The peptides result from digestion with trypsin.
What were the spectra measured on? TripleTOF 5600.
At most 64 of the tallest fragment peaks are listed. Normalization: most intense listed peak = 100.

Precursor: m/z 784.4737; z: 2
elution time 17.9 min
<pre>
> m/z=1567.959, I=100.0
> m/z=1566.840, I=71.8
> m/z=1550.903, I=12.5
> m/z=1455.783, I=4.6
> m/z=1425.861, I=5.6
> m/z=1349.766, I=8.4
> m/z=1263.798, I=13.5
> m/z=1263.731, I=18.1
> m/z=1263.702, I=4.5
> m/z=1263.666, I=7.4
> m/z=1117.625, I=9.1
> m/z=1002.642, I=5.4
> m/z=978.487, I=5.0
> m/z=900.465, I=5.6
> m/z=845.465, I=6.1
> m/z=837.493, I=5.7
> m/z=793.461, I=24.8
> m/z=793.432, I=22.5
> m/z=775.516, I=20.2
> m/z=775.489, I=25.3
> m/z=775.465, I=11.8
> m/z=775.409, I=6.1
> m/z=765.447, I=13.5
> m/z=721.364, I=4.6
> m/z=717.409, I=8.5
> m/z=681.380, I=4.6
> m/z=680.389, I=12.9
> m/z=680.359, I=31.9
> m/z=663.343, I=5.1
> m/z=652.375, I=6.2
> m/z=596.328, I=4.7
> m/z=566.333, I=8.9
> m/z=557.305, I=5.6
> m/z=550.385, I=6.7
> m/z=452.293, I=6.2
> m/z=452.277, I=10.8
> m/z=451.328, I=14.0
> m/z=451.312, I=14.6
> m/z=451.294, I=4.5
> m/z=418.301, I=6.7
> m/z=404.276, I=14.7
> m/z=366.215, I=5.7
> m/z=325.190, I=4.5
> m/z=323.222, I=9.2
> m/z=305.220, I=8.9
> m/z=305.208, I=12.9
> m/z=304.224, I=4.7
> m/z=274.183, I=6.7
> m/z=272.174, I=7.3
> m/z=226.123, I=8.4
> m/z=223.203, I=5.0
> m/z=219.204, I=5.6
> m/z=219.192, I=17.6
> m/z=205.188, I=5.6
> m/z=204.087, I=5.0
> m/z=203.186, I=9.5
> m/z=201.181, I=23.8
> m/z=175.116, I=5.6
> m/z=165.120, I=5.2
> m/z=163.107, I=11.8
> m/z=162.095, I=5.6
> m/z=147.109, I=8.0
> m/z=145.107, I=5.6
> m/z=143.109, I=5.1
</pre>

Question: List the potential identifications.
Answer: [iTRAQ8plex]-FNNIPQVK[iTRAQ8plex], probability 99%

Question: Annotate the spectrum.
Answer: y1 at 451.312; b1 at 452.277; y2 at 550.385; b2 at 566.333; a3 at 652.375; b3-NH3 at 663.343; b3 at 680.359; a4 at 765.447; p-H2O++ at 775.465; y4 at 775.489; b4 at 793.461; y6 at 1002.642; b7 at 1117.625

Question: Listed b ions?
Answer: b1, b2, b3, b4 and b7.

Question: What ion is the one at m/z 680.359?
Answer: Ion: b3. m/z: 680.359. Corresponds to the first 3 residues (FNN), charge 1+.

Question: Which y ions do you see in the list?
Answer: y1, y2, y4 and y6.

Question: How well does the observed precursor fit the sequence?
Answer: Compared with the calculated m/z (784.4744), the error amounts to -0.9 ppm.